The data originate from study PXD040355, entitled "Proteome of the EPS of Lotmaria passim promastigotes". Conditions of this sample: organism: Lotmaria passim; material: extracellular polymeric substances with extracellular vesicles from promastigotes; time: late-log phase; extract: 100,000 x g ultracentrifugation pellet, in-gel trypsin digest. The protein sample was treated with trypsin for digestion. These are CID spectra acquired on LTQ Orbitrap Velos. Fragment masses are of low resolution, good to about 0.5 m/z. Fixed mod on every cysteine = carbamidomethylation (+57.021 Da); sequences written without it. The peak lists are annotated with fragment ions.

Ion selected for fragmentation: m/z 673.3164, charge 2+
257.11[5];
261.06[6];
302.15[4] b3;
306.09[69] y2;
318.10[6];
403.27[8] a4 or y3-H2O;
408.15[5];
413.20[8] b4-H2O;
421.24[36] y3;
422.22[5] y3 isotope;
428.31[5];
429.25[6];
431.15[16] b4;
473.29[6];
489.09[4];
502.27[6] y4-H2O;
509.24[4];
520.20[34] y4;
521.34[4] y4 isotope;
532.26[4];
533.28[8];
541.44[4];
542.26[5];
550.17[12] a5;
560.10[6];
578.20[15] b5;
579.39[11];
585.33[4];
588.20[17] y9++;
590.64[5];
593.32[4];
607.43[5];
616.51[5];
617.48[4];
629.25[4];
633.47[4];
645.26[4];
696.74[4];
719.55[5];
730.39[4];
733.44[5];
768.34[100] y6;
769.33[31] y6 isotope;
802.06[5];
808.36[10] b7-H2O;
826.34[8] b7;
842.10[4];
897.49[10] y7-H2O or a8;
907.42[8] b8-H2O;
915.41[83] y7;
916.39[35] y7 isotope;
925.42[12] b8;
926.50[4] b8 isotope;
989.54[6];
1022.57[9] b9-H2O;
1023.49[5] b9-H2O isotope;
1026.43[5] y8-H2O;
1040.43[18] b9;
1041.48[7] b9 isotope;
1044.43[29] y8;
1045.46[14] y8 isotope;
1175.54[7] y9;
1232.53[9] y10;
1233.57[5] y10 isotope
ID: LGMEFTFVDMR
Match confidence: 99%
Calculated mass: 1344.6206 Da | Precursor error: -1.8 ppm | Matched intensity: 80% | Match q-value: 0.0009